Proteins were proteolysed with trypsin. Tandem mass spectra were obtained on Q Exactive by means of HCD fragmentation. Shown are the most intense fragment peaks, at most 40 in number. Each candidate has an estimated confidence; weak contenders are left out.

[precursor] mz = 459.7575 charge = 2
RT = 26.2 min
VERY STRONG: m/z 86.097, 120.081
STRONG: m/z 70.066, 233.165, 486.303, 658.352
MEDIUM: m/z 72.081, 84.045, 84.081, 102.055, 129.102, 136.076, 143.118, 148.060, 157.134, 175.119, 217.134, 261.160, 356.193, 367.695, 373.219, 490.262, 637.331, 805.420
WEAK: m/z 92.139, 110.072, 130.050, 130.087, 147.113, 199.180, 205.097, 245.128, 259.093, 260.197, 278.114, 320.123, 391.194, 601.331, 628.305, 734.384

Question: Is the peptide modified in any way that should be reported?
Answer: The answer is no.

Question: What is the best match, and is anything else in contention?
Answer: LFGDLPTR
Confidence: 0.99

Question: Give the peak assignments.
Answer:
175.119 → y1
373.219 → y3
486.303 → y4
601.331 → y5
658.352 → y6
805.420 → y7
261.160 → b2
356.193 → y3-17
233.165 → a2
205.097 → internal-FG
320.123 → internal-FGD
70.066 → imm. P
86.097 → imm. L/I
120.081 → imm. F

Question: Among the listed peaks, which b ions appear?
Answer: b2.

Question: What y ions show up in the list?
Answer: y1, y3, y4, y5, y6 and y7.

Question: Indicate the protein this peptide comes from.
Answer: Citrate synthase (Cthe_3027, A3DJU4, Acetivibrio thermocellus), residues 106 to 113.